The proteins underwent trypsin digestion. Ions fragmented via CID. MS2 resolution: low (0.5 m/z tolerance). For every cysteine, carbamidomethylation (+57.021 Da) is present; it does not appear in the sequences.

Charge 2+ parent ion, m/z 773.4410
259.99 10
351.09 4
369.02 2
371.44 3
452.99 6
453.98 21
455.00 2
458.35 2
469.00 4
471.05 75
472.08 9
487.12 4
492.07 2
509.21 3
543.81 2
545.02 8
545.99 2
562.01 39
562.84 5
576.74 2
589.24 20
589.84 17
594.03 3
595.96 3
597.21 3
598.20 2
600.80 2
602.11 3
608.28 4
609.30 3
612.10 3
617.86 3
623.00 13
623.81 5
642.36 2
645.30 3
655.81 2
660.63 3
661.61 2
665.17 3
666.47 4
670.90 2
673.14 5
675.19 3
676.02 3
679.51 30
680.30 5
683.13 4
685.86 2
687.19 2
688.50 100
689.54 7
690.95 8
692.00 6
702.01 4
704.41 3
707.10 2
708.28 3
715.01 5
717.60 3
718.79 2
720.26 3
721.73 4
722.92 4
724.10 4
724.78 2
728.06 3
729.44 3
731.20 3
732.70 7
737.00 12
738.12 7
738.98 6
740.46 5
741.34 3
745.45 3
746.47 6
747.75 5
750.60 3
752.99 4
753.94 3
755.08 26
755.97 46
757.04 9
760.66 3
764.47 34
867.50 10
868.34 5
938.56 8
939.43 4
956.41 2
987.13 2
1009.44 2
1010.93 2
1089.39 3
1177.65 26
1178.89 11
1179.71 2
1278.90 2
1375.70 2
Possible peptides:
- VAPTPAAAPVAAASPVR | 99%
PTMs: none
Molecular formula: C69H116N20O20
Calculated mass: 1544.8675 Da
Precursor error: -0.0 ppm
Neutral mass: 1544.867 Da
Stretches of unproven order: V1-A2, P3-T4, P5-A7, P9-A13, P15-R17
Peak assignments: [(371.44, "y3"), (458.35, "y4"), (589.24, "y13++"), (608.28, "b7"), (679.51, "b8"), (688.50, "y15++"), (764.47, "p-H2O++"), (867.50, "y9"), (868.34, "y9 iso1"), (938.56, "y10"), (939.43, "y10 iso1"), (1177.65, "y13"), (1375.70, "y15")]